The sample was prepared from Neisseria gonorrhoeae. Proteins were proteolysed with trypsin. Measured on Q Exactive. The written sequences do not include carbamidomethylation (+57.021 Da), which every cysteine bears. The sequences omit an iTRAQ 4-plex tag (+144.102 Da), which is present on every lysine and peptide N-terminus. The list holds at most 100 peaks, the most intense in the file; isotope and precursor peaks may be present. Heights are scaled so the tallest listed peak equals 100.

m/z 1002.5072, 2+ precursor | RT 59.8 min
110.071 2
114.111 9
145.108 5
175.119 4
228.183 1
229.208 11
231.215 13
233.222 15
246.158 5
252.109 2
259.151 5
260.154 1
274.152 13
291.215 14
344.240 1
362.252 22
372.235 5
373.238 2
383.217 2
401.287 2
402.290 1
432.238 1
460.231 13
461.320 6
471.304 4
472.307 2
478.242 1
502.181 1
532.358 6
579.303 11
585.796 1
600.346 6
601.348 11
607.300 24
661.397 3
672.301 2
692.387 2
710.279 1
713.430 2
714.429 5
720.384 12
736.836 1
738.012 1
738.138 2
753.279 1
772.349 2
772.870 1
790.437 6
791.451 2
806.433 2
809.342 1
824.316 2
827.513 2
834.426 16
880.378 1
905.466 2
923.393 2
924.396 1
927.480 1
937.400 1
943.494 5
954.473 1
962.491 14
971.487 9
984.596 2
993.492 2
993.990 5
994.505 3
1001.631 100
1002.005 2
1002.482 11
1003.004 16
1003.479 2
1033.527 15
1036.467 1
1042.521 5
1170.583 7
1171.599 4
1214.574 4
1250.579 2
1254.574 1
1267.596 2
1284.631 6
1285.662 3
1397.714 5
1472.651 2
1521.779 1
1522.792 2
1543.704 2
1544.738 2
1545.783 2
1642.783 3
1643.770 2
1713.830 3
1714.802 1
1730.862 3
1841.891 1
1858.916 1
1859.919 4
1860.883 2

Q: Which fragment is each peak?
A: y1 +K 291.215; y2 +A 362.252; y3 +V 461.320; y4 +A 532.358; y5 +E 661.397; y6 +E 790.437; y7 +D 905.466; y8 +G 962.491; y9 +A 1033.527; y10 +H 1170.583; y10++ 585.796; y11 +N 1284.631; y12 +L 1397.714; y14 +WF 1730.862; b1 +E 274.152; b2 +W 460.231; b3 +F 607.300; b4 +L 720.384; b5 +N 834.426; b6 +H 971.487; b7 +A 1042.521; b9 +GD 1214.574; b11 +EE 1472.651; b11++ 736.836; b12 +A 1543.704; b12++ 772.349; y2-H2O 344.240; y11-NH3 1267.596; a1 246.158; a2 432.238; a3 579.303; a4 692.387; a5 806.433; a6 943.494; p-H2O++ 993.492; p-NH3++ 993.990; int(NH) 252.109; imm. H 110.071; intact tag 145.108; tag reporter 114.111

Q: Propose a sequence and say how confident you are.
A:
#1 EWFLNHAGDEEAVAK, 0.99

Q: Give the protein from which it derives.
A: Glucose-6-phosphate isomerase 1 (pgi1, Q5F8P8), residues 222 to 236.

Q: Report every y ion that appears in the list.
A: y1, y2, y3, y4, y5, y6, y7, y8, y9, y10, y11, y12 and y14.

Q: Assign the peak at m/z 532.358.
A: m/z 532.358: y4, the last 4 residues (AVAK), charge 1+.